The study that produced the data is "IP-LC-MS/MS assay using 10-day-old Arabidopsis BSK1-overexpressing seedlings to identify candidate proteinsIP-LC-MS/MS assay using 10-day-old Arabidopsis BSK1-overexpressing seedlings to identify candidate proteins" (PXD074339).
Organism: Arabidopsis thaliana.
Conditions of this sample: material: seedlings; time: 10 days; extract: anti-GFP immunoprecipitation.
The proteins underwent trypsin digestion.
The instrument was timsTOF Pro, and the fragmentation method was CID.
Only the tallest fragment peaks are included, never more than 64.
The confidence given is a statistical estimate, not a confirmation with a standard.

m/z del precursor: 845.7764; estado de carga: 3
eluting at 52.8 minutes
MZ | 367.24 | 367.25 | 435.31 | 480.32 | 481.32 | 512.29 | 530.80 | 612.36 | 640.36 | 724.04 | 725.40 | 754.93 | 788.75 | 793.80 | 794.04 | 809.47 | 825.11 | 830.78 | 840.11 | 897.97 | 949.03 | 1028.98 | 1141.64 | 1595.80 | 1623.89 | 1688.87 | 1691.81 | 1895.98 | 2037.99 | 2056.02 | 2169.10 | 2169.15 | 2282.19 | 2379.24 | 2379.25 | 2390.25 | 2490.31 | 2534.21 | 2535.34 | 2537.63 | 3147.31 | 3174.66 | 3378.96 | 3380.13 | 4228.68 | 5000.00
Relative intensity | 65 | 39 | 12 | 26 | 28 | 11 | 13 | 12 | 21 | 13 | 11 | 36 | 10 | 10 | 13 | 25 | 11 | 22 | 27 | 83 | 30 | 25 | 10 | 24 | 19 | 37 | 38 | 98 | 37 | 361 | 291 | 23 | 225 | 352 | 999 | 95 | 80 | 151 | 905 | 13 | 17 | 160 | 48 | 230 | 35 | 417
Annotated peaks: 367.24 = b3; 480.32 = b4; 530.80 = y9^2+; 640.36 = b5; 754.93 = y13^2+; 809.47 = y7-NH3; 840.11 = precursor-NH3^3+; 897.97 = y16^2+; 1895.98 = y17; 2037.99 = y18-H2O; 2056.02 = y18; 2169.10 = y19; 2282.19 = y20; 2379.24 = y21; 2535.34 = precursor
Interpretation: [Carbamidomethyl]-VPIIC[Carbamidomethyl]TGNDFSTLYAPLIRDGR
Confidence in the match: long shot
Measured neutral mass: 2534.307 Da